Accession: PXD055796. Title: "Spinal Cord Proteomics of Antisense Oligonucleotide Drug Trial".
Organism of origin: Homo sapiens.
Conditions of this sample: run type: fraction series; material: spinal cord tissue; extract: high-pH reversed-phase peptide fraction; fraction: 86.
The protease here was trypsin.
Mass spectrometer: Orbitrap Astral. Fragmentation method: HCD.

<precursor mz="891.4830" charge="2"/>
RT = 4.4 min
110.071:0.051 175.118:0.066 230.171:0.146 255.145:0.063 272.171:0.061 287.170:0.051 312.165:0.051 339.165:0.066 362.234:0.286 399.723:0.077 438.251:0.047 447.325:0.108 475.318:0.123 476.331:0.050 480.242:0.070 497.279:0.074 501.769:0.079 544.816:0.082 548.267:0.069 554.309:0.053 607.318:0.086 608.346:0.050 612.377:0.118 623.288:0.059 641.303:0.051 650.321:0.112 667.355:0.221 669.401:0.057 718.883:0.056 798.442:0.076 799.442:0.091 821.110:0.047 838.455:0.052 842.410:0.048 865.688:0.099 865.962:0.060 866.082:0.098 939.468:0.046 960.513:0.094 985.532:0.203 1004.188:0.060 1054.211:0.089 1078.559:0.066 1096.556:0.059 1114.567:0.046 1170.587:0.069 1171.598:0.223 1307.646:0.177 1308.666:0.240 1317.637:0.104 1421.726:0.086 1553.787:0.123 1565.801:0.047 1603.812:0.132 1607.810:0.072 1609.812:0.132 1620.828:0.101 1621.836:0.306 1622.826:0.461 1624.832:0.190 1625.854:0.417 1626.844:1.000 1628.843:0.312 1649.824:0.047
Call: [TMTpro]-GLHGEFGLP[Oxidation]GPAGPR
Assignment confidence: 90%
Formula: C74[13C]7H125N21[15N]2O22 | Precursor mass error: -1.7 ppm | Share of listed intensity explained: 24% | Cleavages seen: 11 of 14 | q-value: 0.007 | Neutral mass: 1780.951 Da | Order not shown by the fragments: F6-G7, P11-G13
Interpreted peaks: H immonium 110.071; y1 175.118; y2-NH3 255.145; y2 272.171; y3-NH3 312.165; internal P[Oxidation]GPA 339.165; b1 362.234; a2 447.325; b2 475.318; y5 497.279; b7 2+ 501.769; y6 554.309; b3 612.377; y7-NH3 650.321; y7 667.355; b4 669.401; b5 798.442; y12 1170.587; y13 1307.646